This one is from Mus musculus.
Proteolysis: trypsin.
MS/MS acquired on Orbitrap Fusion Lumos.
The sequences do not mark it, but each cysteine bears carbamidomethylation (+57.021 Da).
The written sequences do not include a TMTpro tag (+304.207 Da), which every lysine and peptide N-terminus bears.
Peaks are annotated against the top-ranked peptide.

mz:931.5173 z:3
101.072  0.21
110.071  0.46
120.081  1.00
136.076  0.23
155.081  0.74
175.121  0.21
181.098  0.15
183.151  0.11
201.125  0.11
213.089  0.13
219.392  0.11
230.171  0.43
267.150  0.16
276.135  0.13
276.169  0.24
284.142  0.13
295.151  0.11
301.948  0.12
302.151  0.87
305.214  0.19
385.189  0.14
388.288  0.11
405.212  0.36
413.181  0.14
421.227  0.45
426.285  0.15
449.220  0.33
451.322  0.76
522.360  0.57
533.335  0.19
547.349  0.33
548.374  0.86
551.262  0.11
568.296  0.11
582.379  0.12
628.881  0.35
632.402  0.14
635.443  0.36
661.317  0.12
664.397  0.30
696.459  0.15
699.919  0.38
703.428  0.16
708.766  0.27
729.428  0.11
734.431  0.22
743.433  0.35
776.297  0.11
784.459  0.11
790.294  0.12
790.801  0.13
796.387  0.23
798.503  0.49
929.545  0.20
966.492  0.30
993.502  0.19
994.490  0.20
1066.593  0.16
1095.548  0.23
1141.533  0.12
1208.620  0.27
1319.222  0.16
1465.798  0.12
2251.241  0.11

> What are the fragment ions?
y1 at 175.121, y2 at 276.169, y3 at 405.212, y6 at 796.387, y8 at 966.492, y9 at 1095.548, y10 at 1208.620, b2^2 at 426.285, b4^2 at 547.349, b5^2 at 628.881, b6^2 at 664.397, b7^2 at 699.919, b8^2 at 743.433, b8-18^2 at 734.431, b9-17^2 at 784.459, Y immonium at 136.076, cleaved tag at 305.214

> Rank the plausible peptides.
KNIEYAASVLEAVYIDETR, near certain

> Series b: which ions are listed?
b2, b4, b5, b6, b7 and b8.

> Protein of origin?
Dual specificity calcium/calmodulin-dependent 3',5'-cyclic nucleotide phosphodiesterase 1A (Pde1a, Q61481), residues 54 to 72.

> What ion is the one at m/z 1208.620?
At m/z 1208.620: y10, corresponding to the last 10 residues (LEAVYIDETR), charge 1+.

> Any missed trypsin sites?
1, namely after K1.